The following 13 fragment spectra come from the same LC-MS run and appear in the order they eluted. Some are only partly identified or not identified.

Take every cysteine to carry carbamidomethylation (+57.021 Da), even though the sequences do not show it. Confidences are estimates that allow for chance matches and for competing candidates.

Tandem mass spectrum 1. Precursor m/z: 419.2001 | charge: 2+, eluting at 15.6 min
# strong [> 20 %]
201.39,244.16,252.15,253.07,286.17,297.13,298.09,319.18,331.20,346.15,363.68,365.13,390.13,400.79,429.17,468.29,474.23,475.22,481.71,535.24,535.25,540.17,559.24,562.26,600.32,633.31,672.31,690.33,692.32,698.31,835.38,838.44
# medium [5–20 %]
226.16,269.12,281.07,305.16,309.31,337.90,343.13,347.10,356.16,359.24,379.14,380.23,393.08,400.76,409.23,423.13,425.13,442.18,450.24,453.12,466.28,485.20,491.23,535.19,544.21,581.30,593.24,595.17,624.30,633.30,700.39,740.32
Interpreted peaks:
  244.16 y2
  331.20 y3
  491.23 y4
  562.26 y5
  633.30 y6
  690.33 y7
  672.31 y7-H2O
Top hit: FGAACSPK
Chance of being right: 99%
Bonds covered: 6 of 7; Residues the ladder does not order: P7-K8

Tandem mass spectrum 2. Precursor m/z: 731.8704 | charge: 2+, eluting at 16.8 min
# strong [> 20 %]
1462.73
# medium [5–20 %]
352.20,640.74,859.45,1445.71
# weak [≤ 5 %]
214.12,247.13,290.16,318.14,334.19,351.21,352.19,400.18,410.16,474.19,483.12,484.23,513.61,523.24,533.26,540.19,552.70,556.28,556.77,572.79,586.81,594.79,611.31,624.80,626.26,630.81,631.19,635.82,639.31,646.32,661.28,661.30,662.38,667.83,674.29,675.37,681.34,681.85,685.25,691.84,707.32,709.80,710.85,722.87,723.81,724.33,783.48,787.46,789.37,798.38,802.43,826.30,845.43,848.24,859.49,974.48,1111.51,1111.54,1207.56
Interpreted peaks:
  802.43 y8
  859.45 y9
  974.48 y10
  1111.54 y11
  556.28 y11^2
  624.80 y12^2
  681.34 y13^2
  352.20 b3
  661.30 b6
  789.37 b8
  594.79 b11^2
  334.19 b3-H2O
  722.87 prec-H2O^2
  1462.73 prec
Top hit: TLHHDGAGRWGAGK
Chance of being right: 99%
Bonds covered: 8 of 13; Residues the ladder does not order: A7-G8, R9-G11, A12-K14

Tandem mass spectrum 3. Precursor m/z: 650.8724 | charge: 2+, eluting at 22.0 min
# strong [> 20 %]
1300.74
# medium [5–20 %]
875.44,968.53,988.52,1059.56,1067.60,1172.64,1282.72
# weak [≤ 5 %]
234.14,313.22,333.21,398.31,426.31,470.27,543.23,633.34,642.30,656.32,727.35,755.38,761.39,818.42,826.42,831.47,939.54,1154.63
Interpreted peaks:
  234.14 y2
  333.21 y3
  470.27 y4
  633.34 y5
  761.39 y7
  818.42 y8
  875.44 y9
  988.52 y10
  1059.56 y11
  1172.64 y12
  313.22 b3
  426.31 b4
  831.47 b9
  968.53 b10
  1067.60 b11
  1154.63 b12
  398.31 a4
  1300.74 prec
Top hit: KIALGGGAYHVSK
Chance of being right: 99%
Bonds covered: 11 of 12; Residues the ladder does not order: G7-A8

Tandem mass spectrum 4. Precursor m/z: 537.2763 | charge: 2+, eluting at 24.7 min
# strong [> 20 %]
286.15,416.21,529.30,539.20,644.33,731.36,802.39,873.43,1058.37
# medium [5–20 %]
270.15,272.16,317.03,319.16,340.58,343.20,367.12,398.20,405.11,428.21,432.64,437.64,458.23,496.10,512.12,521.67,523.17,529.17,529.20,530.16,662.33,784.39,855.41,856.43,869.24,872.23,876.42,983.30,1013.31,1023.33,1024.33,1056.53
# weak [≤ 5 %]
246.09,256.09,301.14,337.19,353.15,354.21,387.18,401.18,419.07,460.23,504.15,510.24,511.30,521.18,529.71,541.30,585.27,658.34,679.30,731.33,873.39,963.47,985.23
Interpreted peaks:
  319.16 y3
  416.21 y4
  529.30 y5
  644.33 y6
  731.36 y7
  802.39 y8
  873.43 y9
  272.16 b3
  343.20 b4
  658.34 b7
  398.20 y4-H2O
  784.39 y8-H2O
  855.41 y9-H2O
  428.21 y9-H2O^2
Top hit: SLAASDLPDGK
Chance of being right: 99%
Bonds covered: 7 of 10; Residues the ladder does not order: S1-L2, D9-K11

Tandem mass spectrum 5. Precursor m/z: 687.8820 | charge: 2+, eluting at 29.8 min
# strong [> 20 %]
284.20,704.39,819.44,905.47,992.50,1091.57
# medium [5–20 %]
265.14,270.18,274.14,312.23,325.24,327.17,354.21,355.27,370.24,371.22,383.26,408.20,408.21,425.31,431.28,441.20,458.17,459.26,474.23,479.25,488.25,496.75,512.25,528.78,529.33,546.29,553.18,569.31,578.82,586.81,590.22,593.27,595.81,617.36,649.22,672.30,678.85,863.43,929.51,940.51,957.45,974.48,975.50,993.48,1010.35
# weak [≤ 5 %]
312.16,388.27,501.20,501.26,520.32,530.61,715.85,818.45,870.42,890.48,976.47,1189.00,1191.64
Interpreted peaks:
  617.36 y5
  704.39 y6
  905.47 y8
  992.50 y9
  496.75 y9^2
  1091.57 y10
  546.29 y10^2
  284.20 b3
  383.26 b4
  370.24 y3-NH3
  974.48 y9-H2O
  586.81 y11-H2O^2
  870.42 b9-NH3
  355.27 a4
  270.18 int AVV
Top hit: IAVVSSNSETVIR
Chance of being right: 99%
Bonds covered: 5 of 12; Residues the ladder does not order: I1-V3, S6-N7, E9-R13

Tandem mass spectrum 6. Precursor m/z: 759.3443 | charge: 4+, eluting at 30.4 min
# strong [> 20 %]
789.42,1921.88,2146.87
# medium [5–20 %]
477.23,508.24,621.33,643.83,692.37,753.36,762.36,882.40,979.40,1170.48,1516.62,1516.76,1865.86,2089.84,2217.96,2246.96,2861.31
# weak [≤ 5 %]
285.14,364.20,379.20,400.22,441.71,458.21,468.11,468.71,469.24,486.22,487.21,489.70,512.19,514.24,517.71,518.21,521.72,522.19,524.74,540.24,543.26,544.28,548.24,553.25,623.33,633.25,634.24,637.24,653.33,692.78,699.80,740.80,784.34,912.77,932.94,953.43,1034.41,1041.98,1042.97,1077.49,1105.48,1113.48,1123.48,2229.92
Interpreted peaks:
  379.20 y3
  508.24 y4
  621.33 y5
  692.37 y6
  789.42 y7
  932.94 y19^2
  1921.88 y20
  514.24 b5
  753.36 b8
  882.40 b9
  441.71 b9^2
  953.43 b10
  477.23 b10^2
  1113.48 b11
  1170.48 b12
  2089.84 b22
  2146.87 b23
  1123.48 b24^2
  468.71 b10-NH3^2
  548.24 b11-H2O^2
  979.40 b21-NH3^2
Top hit: GDQGRPAAEACGPGCGHAPGADGVPALEMTK
Chance of being right: 90%
Bonds covered: 13 of 30; Residues the ladder does not order: G1-R5, P6-A8, P13-D22, M29-K31

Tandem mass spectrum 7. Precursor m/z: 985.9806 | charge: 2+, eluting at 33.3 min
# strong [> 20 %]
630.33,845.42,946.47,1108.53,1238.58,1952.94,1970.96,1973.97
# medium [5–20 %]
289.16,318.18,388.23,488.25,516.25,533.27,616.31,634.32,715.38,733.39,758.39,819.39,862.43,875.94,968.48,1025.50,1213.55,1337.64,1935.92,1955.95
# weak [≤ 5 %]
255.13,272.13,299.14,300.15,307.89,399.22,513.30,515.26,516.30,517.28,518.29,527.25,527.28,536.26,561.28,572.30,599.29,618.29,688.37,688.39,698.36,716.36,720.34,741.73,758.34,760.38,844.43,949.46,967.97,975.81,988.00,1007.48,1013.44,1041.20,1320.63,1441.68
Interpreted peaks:
  289.16 y2
  388.23 y3
  516.30 y4
  630.33 y5
  758.39 y6
  845.42 y7
  946.47 y8
  1238.58 y10
  1337.64 y11
  318.18 b3
  533.27 b5
  634.32 b6
  733.39 b7
  862.43 b8
  1025.50 b9
  1213.55 b11
  272.13 y2-NH3
  1320.63 y11-NH3
  515.26 b5-H2O
  516.25 b5-NH3
  616.31 b6-H2O
  715.38 b7-H2O
  716.36 b7-NH3
  844.43 b8-H2O
  1007.48 b9-H2O
  1108.53 b10-H2O
  1970.96 prec
Top hit: GFINTTVEYTSQNQVNR
Chance of being right: 99%
Bonds covered: 12 of 16; Residues the ladder does not order: G1-I3, N4-T5, N16-R17

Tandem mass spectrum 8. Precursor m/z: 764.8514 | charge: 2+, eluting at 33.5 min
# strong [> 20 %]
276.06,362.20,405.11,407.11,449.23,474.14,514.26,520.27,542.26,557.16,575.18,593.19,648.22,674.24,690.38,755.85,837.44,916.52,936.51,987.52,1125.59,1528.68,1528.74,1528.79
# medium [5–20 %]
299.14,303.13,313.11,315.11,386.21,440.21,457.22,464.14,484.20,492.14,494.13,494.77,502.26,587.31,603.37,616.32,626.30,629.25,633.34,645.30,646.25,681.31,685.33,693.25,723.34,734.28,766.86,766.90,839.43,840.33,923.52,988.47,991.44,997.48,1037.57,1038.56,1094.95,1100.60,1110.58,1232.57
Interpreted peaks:
  362.20 y3
  449.23 y4
  520.27 y5
  690.38 y7
  837.44 y8
  936.51 y9
  1037.57 y10
  276.06 b2
  405.11 b3
  492.14 b4
  593.19 b5
  502.26 y5-H2O
  616.32 y6-NH3
  474.14 b4-H2O
  575.18 b5-H2O
  674.24 b6-H2O
  464.14 a4
  755.85 prec-H2O^2
  303.13 int SNT
Top hit: CDESTVFGIASNTK
Chance of being right: 99%
Bonds covered: 9 of 13; Residues the ladder does not order: C1-D2, G8-I9, N12-K14

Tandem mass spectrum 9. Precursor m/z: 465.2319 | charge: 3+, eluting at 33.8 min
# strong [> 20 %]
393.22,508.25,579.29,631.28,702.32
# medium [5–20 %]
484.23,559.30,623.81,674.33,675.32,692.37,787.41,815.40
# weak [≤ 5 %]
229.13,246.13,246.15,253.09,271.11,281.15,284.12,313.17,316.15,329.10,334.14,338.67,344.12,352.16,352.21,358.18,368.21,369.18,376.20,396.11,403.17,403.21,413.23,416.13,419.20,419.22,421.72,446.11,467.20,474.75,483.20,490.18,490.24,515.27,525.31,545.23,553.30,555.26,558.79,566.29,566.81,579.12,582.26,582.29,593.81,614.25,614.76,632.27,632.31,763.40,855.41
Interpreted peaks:
  246.15 y2
  393.22 y3
  508.25 y4
  579.29 y5
  692.37 y6
  566.29 y10^2
  623.81 y11^2
  419.20 b3
  631.28 b5
  316.15 b5^2
  702.32 b6
  815.40 b7
  229.13 y2-NH3
  376.20 y3-NH3
  490.24 y4-H2O
  674.33 a6
  787.41 a7
  284.12 int PDA
Top hit: FDRPDAIADFAR
Chance of being right: 99%
Bonds covered: 9 of 11; Residues the ladder does not order: P4-D5, A11-R12

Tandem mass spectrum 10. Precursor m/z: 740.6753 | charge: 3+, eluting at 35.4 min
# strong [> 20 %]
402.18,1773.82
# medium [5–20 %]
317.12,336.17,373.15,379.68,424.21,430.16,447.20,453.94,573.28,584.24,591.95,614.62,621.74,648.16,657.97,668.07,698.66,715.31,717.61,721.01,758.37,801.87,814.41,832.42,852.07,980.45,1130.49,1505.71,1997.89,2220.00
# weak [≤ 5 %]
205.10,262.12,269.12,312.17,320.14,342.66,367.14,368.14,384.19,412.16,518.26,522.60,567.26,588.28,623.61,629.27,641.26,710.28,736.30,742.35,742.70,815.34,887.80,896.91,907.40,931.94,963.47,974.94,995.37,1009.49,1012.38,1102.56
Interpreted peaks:
  312.17 y2
  573.28 y5
  758.37 y7
  379.68 y7^2
  1505.71 y15
  1773.82 y18
  205.10 b2
  262.12 b3
  447.20 b5
  715.31 b8
  1130.49 b12
  342.66 y6-NH3^2
  801.87 y16-NH3^2
  430.16 b5-NH3
  584.24 b7-NH3
  2220.00 prec
  269.12 int PGN
Top hit: GFGGQPGNGPFNAGGFGQGGFHR
Chance of being right: 90%
Bonds covered: 8 of 22; Residues the ladder does not order: G1-F2, G4-Q5, P6-N8, G9-N12, A13-F16, G17-Q18, G19-F21, H22-R23

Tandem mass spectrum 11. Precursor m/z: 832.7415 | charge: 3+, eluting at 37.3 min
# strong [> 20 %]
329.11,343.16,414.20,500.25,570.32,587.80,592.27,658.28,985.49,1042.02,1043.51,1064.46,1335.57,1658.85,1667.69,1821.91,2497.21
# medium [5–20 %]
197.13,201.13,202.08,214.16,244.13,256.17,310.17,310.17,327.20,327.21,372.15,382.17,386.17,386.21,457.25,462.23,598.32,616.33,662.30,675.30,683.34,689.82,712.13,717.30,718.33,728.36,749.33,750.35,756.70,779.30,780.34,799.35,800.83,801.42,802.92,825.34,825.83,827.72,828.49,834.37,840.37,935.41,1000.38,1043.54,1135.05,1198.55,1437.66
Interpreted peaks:
  587.80 y11^2
  801.42 y15^2
  1658.85 y16
  1821.91 y17
  1042.02 y19^2
  756.70 y21^3
  343.16 b3
  414.20 b4
  675.30 b6
  658.28 b6-NH3
  201.13 a2
Top hit: LDNANFYGADLQGADLTDASLRR
Chance of being right: 90%
Bonds covered: 7 of 22; Residues the ladder does not order: L1-D2, N5-F6, A9-Q12, G13-R23
Apparently also in the isolation window: NLVGDVEWSAEDATR, 2+, precursor 831.39. Ions: b3 327.21, y4 462.23, b6 598.32, y9 1064.46

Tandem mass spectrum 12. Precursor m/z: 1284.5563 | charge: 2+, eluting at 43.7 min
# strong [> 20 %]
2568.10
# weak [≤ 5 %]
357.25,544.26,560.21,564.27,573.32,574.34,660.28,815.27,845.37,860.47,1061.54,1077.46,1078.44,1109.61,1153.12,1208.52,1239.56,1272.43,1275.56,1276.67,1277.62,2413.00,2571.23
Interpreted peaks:
  357.25 y3
  573.32 y5
  544.26 b6
  845.37 b8
  1275.56 prec-H2O^2
  2568.10 prec
Top hit: GVCVGADWDGGGGMDGFEDITDLPK
Chance of being right: 60%
Next best: none of these [40%]

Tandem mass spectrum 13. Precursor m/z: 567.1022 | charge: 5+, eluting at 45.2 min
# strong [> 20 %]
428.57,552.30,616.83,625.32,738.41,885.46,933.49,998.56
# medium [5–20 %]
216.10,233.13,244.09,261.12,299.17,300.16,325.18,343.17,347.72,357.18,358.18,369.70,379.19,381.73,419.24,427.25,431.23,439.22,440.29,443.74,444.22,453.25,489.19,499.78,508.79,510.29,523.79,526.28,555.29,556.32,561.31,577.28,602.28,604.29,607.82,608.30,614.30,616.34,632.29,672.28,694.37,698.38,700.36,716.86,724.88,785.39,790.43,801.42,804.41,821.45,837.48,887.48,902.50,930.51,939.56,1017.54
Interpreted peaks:
  431.23 y5
  625.32 y7
  738.41 y8
  369.70 y8^2
  885.46 y9
  998.56 y10
  499.78 y10^2
  577.28 b5
  933.49 b9
  523.79 b10^2
  552.30 b11^2
  616.34 b12^2
  343.17 y4-NH3
  608.30 y7-NH3
  555.29 y11-H2O^2
  607.82 b12-NH3^2
  216.10 int NE-CO
  244.09 int NE
  357.18 int NEI
Top hit: HEGRPVLGSIGQPYVNEIFIGHAGGAR
Chance of being right: 90%
Bonds covered: 10 of 26; Residues the ladder does not order: H1-P5, V6-S9, P13-E17, G21-H22, A23-R27

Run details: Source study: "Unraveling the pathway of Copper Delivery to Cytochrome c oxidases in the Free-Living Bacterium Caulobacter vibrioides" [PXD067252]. Species sampled: Caulobacter vibrioides NA1000. The protein sample was treated with trypsin for digestion. Note that the instrument was timsTOF Pro.